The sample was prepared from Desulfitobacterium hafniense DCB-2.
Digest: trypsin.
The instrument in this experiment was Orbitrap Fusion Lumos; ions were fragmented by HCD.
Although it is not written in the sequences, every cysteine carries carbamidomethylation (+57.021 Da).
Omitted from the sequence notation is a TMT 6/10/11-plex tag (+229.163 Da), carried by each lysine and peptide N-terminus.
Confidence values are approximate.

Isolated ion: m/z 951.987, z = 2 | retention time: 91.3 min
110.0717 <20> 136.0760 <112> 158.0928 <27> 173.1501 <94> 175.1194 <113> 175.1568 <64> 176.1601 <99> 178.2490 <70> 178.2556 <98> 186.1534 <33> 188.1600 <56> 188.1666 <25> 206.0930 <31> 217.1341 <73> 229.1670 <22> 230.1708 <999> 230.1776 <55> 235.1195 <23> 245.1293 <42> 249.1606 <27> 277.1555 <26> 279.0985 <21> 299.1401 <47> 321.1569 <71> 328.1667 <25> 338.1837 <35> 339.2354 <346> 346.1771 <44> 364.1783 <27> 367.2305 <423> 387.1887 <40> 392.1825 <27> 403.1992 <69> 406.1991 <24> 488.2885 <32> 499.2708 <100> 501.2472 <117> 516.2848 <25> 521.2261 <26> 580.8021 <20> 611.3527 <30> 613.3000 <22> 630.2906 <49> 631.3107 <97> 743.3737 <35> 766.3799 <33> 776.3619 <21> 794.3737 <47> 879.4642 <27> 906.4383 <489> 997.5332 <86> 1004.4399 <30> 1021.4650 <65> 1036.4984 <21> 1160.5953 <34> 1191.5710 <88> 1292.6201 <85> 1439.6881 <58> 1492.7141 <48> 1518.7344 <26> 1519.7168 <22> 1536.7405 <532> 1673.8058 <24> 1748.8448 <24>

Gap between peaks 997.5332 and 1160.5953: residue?
For a gap of 163.0621, the match is tyrosine (Y), with residue mass 163.0633.

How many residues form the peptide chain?
Peptide length = 13 residues.

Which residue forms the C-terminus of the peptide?
R, arginine.

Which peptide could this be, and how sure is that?
HPFTGIDYIEYYR (99%)

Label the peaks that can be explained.
cleaved tag at 230.17, y12 at 1536.74, y6 at 906.44, b1 at 367.23, a1 at 339.24, y3 at 501.25, y1 at 175.12, imm(Y) at 136.08, b7++ at 499.27, int PFTGID at 631.31, y9 at 1191.57, b7 at 997.53, y10 at 1292.62, int PF-CO at 217.13, y2-NH3 at 321.16, int PFTG at 403.20, y7 at 1021.47, y11 at 1439.69, y4 at 630.29, int PFT at 346.18, int PF at 245.13, int TGID at 387.19, y2 at 338.18, y5 at 743.37, b8 at 1160.60, b3 at 611.35, y7-NH3 at 1004.44, int YI-CO at 249.16, y1-NH3 at 158.09, int IDY at 392.18, int YI at 277.16, y12-H2O at 1518.73, int DYIE at 521.23, int PFT-H2O at 328.17, int PFTGI at 516.28, int YIE at 406.20, y12-NH3 at 1519.72, int DY at 279.10, b8++ at 580.80, imm(H) at 110.07